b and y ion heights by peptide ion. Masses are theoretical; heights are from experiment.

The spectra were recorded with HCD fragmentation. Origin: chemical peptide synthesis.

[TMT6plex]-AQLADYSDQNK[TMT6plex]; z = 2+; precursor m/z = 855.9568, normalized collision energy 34
* 301.2073,56 "b1"
* 376.2757,38 "y1"
* 429.2659,79 "b2"
* 490.3187,24 "y2"
* 542.3500,51 "b3"
* 613.3871,32 "b4"
* 618.3773,90 "y3"
* 728.4140,100 "b5"
* 733.4042,15 "y4"
* 820.4362,25 "y5"
* 891.4774,16 "b6"
* 978.5094,7 "b7"
* 983.4995,51 "y6"
* 1093.5364,36 "b8"
* 1098.5265,17 "y7"
* 1169.5636,20 "y8"
* 1221.5948,5 "b9"
* 1282.6477,9 "y9"
* 1335.6378,3 "b10"
* 1410.7063,5 "y10"

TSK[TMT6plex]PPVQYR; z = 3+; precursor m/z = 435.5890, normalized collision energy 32
* 175.1190,13 "y1"
* 189.0870,3 "b2"
* 331.6847,15 "y5^2"
* 338.1823,3 "y2"
* 380.2110,33 "y6^2"
* 466.2408,12 "y3"
* 546.3448,36 "b3"
* 558.8400,14 "y7^2"
* 565.3093,13 "y4"
* 602.3560,5 "y8^2"
* 662.3621,100 "y5"
* 759.4148,56 "y6"

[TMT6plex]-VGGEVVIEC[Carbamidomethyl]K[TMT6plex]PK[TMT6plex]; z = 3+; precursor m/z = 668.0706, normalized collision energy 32
* 329.2386,50 "b1"
* 473.3285,100 "y2"
* 495.8122,50 "y4^2"
* 560.3334,25 "y5^2"
* 572.3242,25 "b4"
* 616.8755,25 "y6^2"
* 671.3926,25 "b5"
* 765.4417,75 "b10^2"
* 770.4610,25 "b6"
* 837.4866,50 "y11^2"

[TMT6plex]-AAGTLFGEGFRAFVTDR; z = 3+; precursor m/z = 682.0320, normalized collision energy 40
* 175.1190,100 "y1"
* 290.1459,5 "y2"
* 301.2073,19 "b1"
* 372.2444,10 "b2"
* 391.1936,8 "y3"
* 429.2659,13 "b3"
* 432.7379,1 "y7^2"
* 490.2620,8 "y4"
* 506.2722,1 "y8^2"
* 530.3136,51 "b4"
* 534.7829,25 "y9^2"
* 627.8149,3 "y11^2"
* 637.3304,13 "y5"
* 643.3976,45 "b5"
* 668.8642,7 "b11^2"
* 701.3491,3 "y12^2"
* 704.3828,4 "b12^2"
* 708.3675,24 "y6"
* 757.8912,3 "y13^2"
* 777.9169,11 "b13^2"
* 790.4661,12 "b6"
* 808.4150,2 "y14^2"
* 827.4512,5 "b14^2"
* 836.9257,7 "y15^2"
* 847.4875,16 "b7"
* 864.4686,3 "y7"
* 872.4443,9 "y16^2"
* 877.9750,2 "b15^2"
* 935.4885,23 "b16^2"
* 976.5301,10 "b8"
* 1033.5516,7 "b9"
* 1068.5585,2 "y9"

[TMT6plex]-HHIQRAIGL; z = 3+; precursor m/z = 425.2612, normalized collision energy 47
* 132.1019,18 "y1"
* 184.1182,3 "b1^2"
* 189.1234,6 "y2"
* 252.6477,13 "b2^2"
* 309.1897,2 "b3^2"
* 367.2291,100 "b1"
* 373.2190,8 "b4^2"
* 451.2695,5 "b5^2"
* 504.2880,35 "b2"
* 529.3456,5 "y5"
* 617.3721,7 "b3"
* 657.4042,19 "y6"
* 745.4307,2 "b4"
* 770.4883,6 "y7"